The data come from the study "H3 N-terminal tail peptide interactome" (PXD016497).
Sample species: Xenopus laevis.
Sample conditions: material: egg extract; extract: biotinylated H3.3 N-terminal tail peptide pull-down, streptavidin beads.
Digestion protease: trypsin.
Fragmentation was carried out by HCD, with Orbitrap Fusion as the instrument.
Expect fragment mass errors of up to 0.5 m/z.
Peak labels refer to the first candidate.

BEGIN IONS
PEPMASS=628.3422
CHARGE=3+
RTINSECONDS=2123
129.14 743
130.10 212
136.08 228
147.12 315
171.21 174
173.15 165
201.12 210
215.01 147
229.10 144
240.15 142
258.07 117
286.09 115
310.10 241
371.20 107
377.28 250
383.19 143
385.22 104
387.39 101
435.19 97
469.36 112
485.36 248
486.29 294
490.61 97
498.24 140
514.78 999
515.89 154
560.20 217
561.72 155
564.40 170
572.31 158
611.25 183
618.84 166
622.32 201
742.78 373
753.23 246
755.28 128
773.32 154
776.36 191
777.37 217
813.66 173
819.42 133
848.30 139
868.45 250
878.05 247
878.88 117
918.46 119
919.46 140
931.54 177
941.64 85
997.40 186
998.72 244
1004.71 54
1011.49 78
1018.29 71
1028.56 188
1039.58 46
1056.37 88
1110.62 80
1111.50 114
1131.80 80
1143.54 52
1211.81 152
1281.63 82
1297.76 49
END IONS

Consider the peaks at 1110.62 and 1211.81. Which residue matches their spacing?
The residue matching the gap of 101.19 is threonine (T), residue mass 101.05.

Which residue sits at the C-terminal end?
Lysine (K)

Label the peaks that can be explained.
m/z 129.14: y1-H2O
m/z 147.12: y1
m/z 229.10: y2-NH3
m/z 240.15: b2-H2O
m/z 258.07: b2
m/z 371.20: b3
m/z 377.28: y6(2+)
m/z 383.19: y3
m/z 387.39: b7(2+)
m/z 486.29: b4
m/z 753.23: y6
m/z 755.28: b7-H2O
m/z 773.32: b7
m/z 813.66: y14(2+)
m/z 819.42: b14(2+)
m/z 868.45: y7
m/z 878.05: y15(2+)
m/z 997.40: y8 or b9-H2O
m/z 1110.62: y9
m/z 1211.81: y10

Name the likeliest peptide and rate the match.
{"KELDSVTLEDIKEHVK": "99%"}

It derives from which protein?
26S proteasome non-ATPase regulatory subunit 3 (XELAEV_18043155mg, A0A974H2J6), residues 78 to 93 (other genes whose proteins hold it: 2).

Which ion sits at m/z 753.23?
mz=753.23; ion=y6; description=the last 6 residues (IKEHVK), charge 1+

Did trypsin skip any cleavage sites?
Number missed: 2, directly after K1 and K12.

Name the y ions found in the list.
y1, y3, y6, y7, y9, y10, y14 and y15.